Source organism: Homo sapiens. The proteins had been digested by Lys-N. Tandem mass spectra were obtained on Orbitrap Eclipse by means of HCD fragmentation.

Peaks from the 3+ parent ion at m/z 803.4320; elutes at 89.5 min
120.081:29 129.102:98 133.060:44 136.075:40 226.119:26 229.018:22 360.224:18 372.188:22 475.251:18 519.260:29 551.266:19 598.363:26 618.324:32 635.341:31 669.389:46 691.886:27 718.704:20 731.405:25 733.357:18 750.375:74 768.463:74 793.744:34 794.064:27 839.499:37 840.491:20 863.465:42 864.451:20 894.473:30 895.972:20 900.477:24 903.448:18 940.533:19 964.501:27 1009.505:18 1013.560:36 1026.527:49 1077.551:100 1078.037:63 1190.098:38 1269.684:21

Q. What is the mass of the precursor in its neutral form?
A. Neutral mass = 3 × (m/z − 1.00728) = 2407.274 Da.

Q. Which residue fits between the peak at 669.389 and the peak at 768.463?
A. Difference 99.074, in line with valine (V) (residue mass 99.068).

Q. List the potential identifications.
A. KENIIAVATTNNLYIFQDKVN, probability 0.99

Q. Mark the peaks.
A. immonium F at 120.081, y1 at 133.060, immonium Y at 136.075, y3 at 360.224, b3 at 372.188, y4 at 475.251, int(FQDK) at 519.260, b5 at 598.363, y10-H2O++ at 618.324, b12++ at 635.341, b6 at 669.389, b13++ at 691.886, y6-NH3 at 733.357, y6 at 750.375, b7 at 768.463, b8 at 839.499, y7 at 863.465, b16-H2O++ at 894.473, b9 at 940.533, y8-NH3 at 1009.505, y8 at 1026.527, b12 at 1269.684

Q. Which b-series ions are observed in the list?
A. b3, b5, b6, b7, b8, b9, b12 and b13.

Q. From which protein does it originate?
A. Serine/threonine-protein phosphatase 2A 55 kDa regulatory subunit B alpha isoform (PPP2R2A, P63151), residues 427 to 447.

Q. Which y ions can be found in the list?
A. y1, y3, y4, y6, y7 and y8.

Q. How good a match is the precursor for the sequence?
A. Theory gives m/z 803.4322; the error is then -0.2 ppm.